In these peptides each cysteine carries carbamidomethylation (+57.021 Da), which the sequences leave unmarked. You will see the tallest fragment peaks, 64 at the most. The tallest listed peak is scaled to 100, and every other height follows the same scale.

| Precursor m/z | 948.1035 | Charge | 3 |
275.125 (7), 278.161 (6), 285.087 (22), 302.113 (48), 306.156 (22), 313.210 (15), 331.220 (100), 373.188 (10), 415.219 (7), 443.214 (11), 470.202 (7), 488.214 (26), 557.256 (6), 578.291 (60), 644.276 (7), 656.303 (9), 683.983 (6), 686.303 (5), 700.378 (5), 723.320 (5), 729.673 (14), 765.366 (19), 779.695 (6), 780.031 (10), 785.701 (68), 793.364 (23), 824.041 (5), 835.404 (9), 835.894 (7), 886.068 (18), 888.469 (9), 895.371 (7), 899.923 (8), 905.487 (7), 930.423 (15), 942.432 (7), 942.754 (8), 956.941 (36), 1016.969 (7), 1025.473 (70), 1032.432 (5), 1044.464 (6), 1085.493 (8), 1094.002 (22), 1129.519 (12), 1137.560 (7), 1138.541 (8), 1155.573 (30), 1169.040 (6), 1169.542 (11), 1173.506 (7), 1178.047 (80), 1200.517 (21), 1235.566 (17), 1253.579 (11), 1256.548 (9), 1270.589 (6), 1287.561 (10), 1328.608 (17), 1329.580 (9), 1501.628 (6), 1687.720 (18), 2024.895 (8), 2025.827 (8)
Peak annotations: 331.220 [y2 +RR]; 905.487 [y8]; 1155.573 [y10 +SY]; 578.291 [y10²⁺]; 1270.589 [y11 +D]; 835.404 [y14²⁺ +NWV]; 899.923 [y15²⁺ +E]; 956.941 [y16²⁺ +N]; 1025.473 [y17²⁺ +H]; 1094.002 [y18²⁺ +H]; 1129.519 [y19²⁺ +A]; 1178.047 [y20²⁺ +P]; 1235.566 [y21²⁺ +D]; 824.041 [y21³⁺]; 1328.608 [y22²⁺ +W]; 886.068 [y22³⁺]; 373.188 [b3 +SVW]; 488.214 [b4 +D]; 656.303 [b6 +PA]; 793.364 [b7 +H]; 930.423 [b8 +H]; 1044.464 [b9 +N]; 1173.506 [b10 +E]; 1287.561 [b11 +N]; 644.276 [b11²⁺]; 1687.720 [b14 +WVD]; 1256.548 [b22²⁺]; 313.210 [y2-H2O]; 700.378 [y6-NH3]; 1137.560 [y10-H2O]; 1138.541 [y10-NH3]; 1253.579 [y11-NH3]; 1016.969 [y17-NH3²⁺]; 1085.493 [y18-NH3²⁺]; 1169.040 [y20-H2O²⁺]; 1169.542 [y20-NH3²⁺]; 470.202 [b4-H2O]; 765.366 [a7]; 942.432 [parent-NH3³⁺]; 275.125 [int(HH)]; 302.113 [int(WD)]; 306.156 [int(PAH)]; 443.214 [int(PAHH)]; 557.256 [int(PAHHN)]; 686.303 [int(PAHHNE)]
Best candidate: SVWDPAHHNENWVDSYSTSIADRR - 99%
Modifications: none | Precursor error: +1.1 ppm | Share of listed intensity explained: 79% | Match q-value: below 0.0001 | Order not fixed by the main ion series: S1-V2, W12-V13, S15-Y16, S17-D22

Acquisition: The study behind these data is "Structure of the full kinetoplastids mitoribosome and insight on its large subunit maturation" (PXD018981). Organisms in this study: Leishmania tarentolae and Trypanosoma cruzi cruzi. Protein cleavage by trypsin. Spectra were acquired by HCD fragmentation; the instrument was Q Exactive.